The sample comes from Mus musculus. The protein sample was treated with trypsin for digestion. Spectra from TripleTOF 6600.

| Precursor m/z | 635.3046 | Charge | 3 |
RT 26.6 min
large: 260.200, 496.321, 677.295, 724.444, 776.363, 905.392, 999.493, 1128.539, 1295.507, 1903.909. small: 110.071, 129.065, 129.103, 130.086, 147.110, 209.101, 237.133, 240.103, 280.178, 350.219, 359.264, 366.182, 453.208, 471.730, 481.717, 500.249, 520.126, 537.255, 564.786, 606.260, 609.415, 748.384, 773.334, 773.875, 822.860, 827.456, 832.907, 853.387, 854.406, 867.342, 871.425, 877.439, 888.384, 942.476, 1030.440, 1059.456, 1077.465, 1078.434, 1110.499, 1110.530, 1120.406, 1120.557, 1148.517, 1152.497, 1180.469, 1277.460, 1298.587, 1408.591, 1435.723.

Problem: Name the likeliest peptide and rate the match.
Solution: (-17.03)-QQTQHAVEGDCDIHVLK
Conf.: almost certain, 99%
Lower-ranked matches: none in contention

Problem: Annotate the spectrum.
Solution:
110.071,immonium H
129.103,y1-H2O
130.086,y1-NH3
147.110,y1
209.101,internal-HA
237.133,internal-HV
240.103,b2
260.200,y2
350.219,internal-IHV
359.264,y3
366.182,internal-DIH
453.208,b8^2+
471.730,y8^2+
481.717,b9^2+
496.321,y4
500.249,y9^2+
564.786,y10^2+
606.260,b5
609.415,y5
677.295,b6
724.444,y6
748.384,a7
773.334,b14^2+
773.875,y14-NH3^2+
776.363,b7
822.860,b15^2+
827.456,y7
832.907,y15^2+
888.384,b8-NH3
905.392,b8
942.476,y8
999.493,y9
1059.456,b10-H2O
1077.465,b10
1110.530,y10-H2O
1128.539,y10
1180.469,b11
1277.460,b12-H2O
1295.507,b12
1408.591,b13
1435.723,y13
1903.909,prec

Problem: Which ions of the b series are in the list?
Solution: b2, b5, b6, b7, b8, b9, b10, b11, b12, b13, b14 and b15.

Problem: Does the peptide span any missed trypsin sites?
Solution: None were missed.